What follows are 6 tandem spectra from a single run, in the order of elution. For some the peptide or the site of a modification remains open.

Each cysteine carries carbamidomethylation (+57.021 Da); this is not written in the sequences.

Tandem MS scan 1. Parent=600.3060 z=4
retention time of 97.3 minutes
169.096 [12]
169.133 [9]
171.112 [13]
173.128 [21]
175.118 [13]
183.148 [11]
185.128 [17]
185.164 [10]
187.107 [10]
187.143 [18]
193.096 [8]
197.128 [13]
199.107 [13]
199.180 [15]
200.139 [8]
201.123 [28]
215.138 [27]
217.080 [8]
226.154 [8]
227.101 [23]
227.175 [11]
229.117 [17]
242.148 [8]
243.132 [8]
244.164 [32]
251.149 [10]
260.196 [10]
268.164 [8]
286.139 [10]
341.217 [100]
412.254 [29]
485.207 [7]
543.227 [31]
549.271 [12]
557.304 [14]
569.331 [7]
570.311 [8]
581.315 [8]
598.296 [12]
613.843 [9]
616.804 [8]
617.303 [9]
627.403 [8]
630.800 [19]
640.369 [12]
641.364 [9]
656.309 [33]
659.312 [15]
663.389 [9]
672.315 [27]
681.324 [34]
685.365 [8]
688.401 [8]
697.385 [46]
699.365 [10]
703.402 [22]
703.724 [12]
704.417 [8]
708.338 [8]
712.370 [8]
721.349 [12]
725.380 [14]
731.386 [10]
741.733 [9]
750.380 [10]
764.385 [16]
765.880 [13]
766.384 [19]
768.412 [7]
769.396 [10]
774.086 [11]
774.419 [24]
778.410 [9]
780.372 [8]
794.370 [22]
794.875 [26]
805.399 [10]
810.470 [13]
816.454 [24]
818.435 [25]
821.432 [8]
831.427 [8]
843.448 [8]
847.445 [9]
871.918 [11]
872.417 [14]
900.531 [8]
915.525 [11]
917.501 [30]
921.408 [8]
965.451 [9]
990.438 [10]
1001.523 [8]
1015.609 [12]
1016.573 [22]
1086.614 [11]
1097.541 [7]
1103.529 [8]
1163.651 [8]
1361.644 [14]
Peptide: HGYQGLLQGDYFVVDETVRAK selected as M+3
Probability: 70%
Runners-up: HGYQGLLQ[Deamidated]GDYFVVDETVRAK selected as M+2 (confidence 15%)
The 1 Da shift has two readings: isotope or deamidation.
Observed mass: 2397.195 Da (M+3 peak)
Explained peaks, assuming the first:
b12-H2O^2+: 681.32
b6: 656.31
b5: 543.23
y8: 917.50
internal QGLL: 412.25
y2-NH3: 201.12
y7: 818.44
y9: 1016.57
y6: 703.40
b12-H2O: 1361.64
b7: 769.40
b20^3+: 750.38
y14-NH3^2+: 805.40
y12-H2O^2+: 712.37
y2-H2O: 200.14
y10: 1163.65
b14-H2O^2+: 780.37

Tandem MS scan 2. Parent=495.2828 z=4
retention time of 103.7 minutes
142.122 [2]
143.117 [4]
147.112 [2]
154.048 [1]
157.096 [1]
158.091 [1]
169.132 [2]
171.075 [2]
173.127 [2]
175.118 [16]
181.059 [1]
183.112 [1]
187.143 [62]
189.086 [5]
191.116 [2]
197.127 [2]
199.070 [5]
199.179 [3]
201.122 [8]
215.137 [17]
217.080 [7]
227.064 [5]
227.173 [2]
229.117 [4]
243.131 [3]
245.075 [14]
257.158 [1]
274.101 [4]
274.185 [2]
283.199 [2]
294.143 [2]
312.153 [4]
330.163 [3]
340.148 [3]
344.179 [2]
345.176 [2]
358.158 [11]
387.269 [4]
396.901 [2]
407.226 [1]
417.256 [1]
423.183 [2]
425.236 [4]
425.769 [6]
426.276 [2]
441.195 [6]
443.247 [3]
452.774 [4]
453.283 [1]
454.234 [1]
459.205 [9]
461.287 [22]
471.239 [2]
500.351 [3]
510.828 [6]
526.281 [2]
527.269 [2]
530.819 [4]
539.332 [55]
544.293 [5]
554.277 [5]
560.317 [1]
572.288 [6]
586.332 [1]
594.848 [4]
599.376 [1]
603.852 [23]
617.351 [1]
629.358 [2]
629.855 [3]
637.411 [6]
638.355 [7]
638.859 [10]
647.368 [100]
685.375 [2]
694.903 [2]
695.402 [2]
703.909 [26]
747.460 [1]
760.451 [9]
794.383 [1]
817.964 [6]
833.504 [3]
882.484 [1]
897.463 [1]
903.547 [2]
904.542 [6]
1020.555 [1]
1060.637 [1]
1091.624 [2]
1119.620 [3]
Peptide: TLQ[Deamidated]DLISEGVAGRHILVR
Probability: 99%
Mods: deamidation on Q3 | Elemental formula: C86H148N26O27 | Precursor mass error: +0.7 ppm | Bonds covered: 14 of 17 | Observed mass: 1977.102 Da | Order not shown by the fragments: T1-L2, G9-V10, G12-R13
Explained peaks:
y12^2+: 647.37
a2: 187.14
y10^2+: 539.33
y13^2+: 703.91
y11^2+: 603.85
y8^2+: 461.29
b2: 215.14
y1: 175.12
internal Q[Deamidated]D: 245.08
internal LQ[Deamidated]D: 358.16
y12-NH3^2+: 638.86
b4: 459.21
y14^2+: 760.45
internal IS: 201.12
internal SE: 217.08
b5: 572.29
y7^2+: 425.77
y5: 637.41
y15^2+: 817.96
y8-NH3: 904.54
b4-H2O: 441.20
b5-H2O: 554.28
a5: 544.29
internal SE-CO: 189.09
internal SE-H2O: 199.07
y11-H2O^2+: 594.85
y10-NH3^2+: 530.82
y3: 387.27
internal ISE-H2O: 312.15
internal DL: 229.12
y8-NH3^2+: 452.77
internal SEG: 274.10
internal LI-CO: 199.18
y7-NH3: 833.50
internal LQ[Deamidated]: 243.13
internal LISE: 443.25
internal ISE: 330.16
y4: 500.35
y13-NH3^2+: 695.40
b2-H2O: 197.13
y13-H2O^2+: 694.90
b3: 344.18
y2: 274.19
internal LQ[Deamidated]DL: 471.24
internal IS-CO: 173.13
b6: 685.38
internal LI: 227.17
internal IS-H2O: 183.11
y2-NH3: 257.16
internal GV: 157.10
y16^2+: 882.48
y1-NH3: 158.09
y10-NH3: 1060.64
y7-NH3^2+: 417.26

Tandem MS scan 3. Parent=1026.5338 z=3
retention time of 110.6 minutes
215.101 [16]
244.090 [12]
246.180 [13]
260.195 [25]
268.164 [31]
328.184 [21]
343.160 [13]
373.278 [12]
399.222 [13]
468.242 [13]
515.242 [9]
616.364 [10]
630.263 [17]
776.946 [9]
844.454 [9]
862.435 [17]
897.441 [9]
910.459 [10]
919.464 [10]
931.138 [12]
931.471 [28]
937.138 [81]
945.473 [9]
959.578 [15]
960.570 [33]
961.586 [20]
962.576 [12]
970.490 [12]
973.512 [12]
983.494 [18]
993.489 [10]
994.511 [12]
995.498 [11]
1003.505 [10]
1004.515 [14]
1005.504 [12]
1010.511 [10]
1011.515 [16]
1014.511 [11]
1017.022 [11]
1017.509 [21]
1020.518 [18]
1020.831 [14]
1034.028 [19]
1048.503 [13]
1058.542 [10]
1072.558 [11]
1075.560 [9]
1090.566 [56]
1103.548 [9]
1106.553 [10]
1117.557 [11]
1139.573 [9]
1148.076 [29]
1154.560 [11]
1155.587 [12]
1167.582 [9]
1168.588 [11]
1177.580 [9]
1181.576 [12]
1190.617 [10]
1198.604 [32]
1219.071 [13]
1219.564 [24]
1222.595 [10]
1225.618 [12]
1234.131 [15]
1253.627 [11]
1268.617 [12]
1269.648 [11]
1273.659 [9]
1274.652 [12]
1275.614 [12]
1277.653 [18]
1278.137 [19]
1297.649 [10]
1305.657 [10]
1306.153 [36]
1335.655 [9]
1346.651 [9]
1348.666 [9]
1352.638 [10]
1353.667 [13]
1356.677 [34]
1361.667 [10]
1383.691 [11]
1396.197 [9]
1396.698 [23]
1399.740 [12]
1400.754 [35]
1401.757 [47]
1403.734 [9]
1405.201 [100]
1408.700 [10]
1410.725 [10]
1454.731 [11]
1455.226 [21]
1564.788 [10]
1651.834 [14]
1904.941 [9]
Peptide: APVPTGSATDLTFTASRETTVEEVNEILK selected as M+1
Probability: 99%
Mods: none | Elemental formula: C133H218N34O49 | Bonds covered: 17 of 28 | Observed mass: 3076.580 Da (M+1 peak) | Order not shown by the fragments: A1-P2, F13-R17, E18-V21, N25-E26, L28-K29
Explained peaks:
y26^2+: 1405.20
y26^3+: 937.14
y19^2+: 1090.57
y24^2+: 1306.15
y25^2+: 1356.68
y21^2+: 1198.60
b3: 268.16
y20^2+: 1148.08
y2: 260.20
y26-NH3^2+: 1396.70
y27^2+ isotope: 1455.23
y18^2+: 1034.03
parent-NH3^3+: 1020.52
y23^2+: 1277.65
y17^2+: 983.49
b11 isotope: 1011.52
y22^2+: 1234.13
internal EVN: 343.16
y3: 373.28
y23-H2O^2+: 1268.62
y8: 973.51
b23^2+: 1181.58
y22-NH3^2+: 1225.62
y27^2+: 1454.73
y5: 616.36
b11: 1010.51
y24-NH3^2+: 1297.65
b24-NH3^2+: 1222.60
b26^2+: 1352.64
internal PTGSAT: 515.24
y26-H2O^2+: 1396.20
y20-NH3^2+: 1139.57
b10: 897.44
y12: 1403.73

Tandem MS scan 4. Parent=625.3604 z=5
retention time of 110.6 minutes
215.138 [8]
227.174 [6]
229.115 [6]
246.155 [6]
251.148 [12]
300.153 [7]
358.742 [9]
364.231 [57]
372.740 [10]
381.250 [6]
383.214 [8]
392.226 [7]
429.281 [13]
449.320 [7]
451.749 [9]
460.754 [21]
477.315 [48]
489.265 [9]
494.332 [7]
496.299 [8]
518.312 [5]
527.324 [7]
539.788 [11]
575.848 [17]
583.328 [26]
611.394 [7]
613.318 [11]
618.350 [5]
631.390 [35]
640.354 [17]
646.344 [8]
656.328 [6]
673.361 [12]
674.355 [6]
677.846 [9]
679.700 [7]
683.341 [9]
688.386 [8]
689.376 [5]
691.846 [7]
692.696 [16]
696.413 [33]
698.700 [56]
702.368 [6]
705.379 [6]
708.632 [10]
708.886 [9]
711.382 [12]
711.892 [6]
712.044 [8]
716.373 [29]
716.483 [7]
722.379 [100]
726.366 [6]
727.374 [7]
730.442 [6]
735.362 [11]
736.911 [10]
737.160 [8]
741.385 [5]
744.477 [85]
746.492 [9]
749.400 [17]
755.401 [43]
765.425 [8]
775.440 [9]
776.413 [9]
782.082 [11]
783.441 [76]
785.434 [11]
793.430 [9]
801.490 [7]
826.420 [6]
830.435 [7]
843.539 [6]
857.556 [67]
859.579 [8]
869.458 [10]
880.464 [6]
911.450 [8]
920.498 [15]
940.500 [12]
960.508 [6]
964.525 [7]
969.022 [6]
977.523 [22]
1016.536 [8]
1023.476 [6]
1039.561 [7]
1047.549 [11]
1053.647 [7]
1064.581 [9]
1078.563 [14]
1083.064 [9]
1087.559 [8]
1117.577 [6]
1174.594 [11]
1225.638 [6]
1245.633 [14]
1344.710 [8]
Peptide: ILHIPGLLVAGTCVRVPVFTGHSLSIHAR selected as M+2
Probability: 99%
Mods: only the fixed ones | Elemental formula: C142H234N42O35S | Bonds covered: 20 of 28 | Observed mass: 3121.766 Da (M+2 peak) | Order not shown by the fragments: P5-G6, T12-V16, P17-V18, A28-R29
Explained peaks:
y20^3+: 722.38
b7: 744.48
y7: 783.44
b8: 857.56
b3: 364.23
y19^3+: 698.70
b4: 477.32
y21^3+: 755.40
b6: 631.39
y6: 696.41
y5: 583.33
y9: 977.52
y8^2+: 460.75
y8: 920.50
y10: 1078.56
b8^2+: 429.28
y13^2+: 711.38
internal LH: 251.15
y19^2+: 1047.55
y10^2+: 539.79
y11^2+: 613.32
b7^2+: 372.74
y9^2+: 489.27
y8-H2O^2+: 451.75
y20^2+: 1083.06
y7-H2O: 765.43
y3: 383.21
y4: 496.30
y18^3+: 679.70
a4: 449.32
y7^2+: 392.23
b2: 227.17
y11: 1225.64
internal IPGL: 381.25
y2: 246.16

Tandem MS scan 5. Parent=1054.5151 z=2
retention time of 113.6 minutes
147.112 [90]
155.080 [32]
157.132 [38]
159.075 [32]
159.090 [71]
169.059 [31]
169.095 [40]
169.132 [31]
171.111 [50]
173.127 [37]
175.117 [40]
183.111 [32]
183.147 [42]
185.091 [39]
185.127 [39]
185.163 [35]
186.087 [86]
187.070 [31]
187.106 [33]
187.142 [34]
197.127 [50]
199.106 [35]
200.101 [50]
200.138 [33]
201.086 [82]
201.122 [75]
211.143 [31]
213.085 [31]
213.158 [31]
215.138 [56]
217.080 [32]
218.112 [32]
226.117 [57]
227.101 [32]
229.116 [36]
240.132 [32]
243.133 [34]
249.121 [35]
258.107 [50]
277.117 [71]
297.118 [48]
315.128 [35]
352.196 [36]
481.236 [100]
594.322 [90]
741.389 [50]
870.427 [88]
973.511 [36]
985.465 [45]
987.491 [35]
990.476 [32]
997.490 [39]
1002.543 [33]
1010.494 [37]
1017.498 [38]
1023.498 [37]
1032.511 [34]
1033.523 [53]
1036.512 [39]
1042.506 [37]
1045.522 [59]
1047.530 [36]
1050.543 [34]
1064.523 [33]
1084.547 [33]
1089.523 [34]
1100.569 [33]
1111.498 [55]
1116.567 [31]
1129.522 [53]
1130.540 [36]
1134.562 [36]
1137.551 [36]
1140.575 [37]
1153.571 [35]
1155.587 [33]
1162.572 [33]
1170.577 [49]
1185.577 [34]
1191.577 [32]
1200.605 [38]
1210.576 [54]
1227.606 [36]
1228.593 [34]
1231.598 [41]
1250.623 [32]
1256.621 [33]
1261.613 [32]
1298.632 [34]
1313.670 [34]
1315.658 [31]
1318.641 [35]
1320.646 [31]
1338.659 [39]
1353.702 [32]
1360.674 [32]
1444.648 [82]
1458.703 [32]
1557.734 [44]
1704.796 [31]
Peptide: TIHEIFEN[Deamidated]GSVTDLFEGQA
Probability: 80%
Observed mass: 2107.016 Da
Explained peaks:
b4: 481.24
b5: 594.32
b7: 870.43
b13: 1444.65
y2-NH3: 201.09
b2: 215.14
b10-H2O: 1111.50
b11-H2O: 1210.58
b10: 1129.52
y2-H2O: 200.10
y3-NH3: 258.11
b6: 741.39
b2-H2O: 197.13
internal EGQ-H2O: 297.12
b8: 985.47
b14: 1557.73
b3: 352.20
internal EGQ: 315.13
a2: 187.14
b11: 1228.59
y2: 218.11
b15: 1704.80

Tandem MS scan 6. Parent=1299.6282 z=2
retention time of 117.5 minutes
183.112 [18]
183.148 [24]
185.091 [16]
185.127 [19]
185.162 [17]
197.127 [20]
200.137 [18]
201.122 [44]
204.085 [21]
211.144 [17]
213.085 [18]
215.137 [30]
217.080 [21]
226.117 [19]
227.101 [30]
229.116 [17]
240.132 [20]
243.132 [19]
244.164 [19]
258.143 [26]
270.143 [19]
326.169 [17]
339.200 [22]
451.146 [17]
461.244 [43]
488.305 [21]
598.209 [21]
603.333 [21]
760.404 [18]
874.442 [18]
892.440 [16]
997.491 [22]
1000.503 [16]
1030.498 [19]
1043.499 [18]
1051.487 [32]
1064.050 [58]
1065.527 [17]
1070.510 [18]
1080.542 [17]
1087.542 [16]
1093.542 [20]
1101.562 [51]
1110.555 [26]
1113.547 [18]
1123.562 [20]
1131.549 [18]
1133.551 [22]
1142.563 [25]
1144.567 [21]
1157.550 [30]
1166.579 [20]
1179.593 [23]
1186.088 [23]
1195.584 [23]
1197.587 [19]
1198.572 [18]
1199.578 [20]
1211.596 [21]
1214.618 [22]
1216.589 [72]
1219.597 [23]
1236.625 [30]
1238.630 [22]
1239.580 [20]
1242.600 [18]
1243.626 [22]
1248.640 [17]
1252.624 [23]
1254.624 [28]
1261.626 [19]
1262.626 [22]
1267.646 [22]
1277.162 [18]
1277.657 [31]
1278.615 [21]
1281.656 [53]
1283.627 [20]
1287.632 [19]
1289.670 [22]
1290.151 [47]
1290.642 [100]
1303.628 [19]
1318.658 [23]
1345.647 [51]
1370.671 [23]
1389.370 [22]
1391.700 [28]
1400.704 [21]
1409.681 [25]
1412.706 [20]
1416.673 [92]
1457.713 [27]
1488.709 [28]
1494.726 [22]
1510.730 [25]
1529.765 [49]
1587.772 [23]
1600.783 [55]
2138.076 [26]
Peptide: SLSFN[Deamidated]GYDIAIAEDGEQALDVIEK
Probability: 85%
Mods: deamidation on N5 | Elemental formula: C114H176N26O43 | Precursor mass error: +1.3 ppm | Bonds covered: 9 of 23 | Observed mass: 2597.242 Da | Order not shown by the fragments: S1-L2, S3-I9, G15-L19, V21-K24
Explained peaks:
parent-H2O^2+: 1290.64
y13: 1416.67
y11: 1216.59
y15: 1600.78
y12: 1345.65
y10: 1101.56
y14: 1529.77
b2: 201.12
b10-H2O: 1051.49
y2-H2O: 258.14
y4: 488.31
y5: 603.33
y22^2+: 1199.58
b3-H2O: 270.14
y11-H2O: 1198.57
b2-H2O: 183.11
internal N[Deamidated]GYD: 451.15

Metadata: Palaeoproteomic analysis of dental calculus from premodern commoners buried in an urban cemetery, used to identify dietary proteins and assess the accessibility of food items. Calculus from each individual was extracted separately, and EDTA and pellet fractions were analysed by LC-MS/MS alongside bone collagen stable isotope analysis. Sample conditions: organism: Homo sapiens; material: dental calculus (archaeological). Proteolytic enzyme: trypsin. The measurements used Q Exactive Plus as the mass spectrometer and HCD for fragmentation.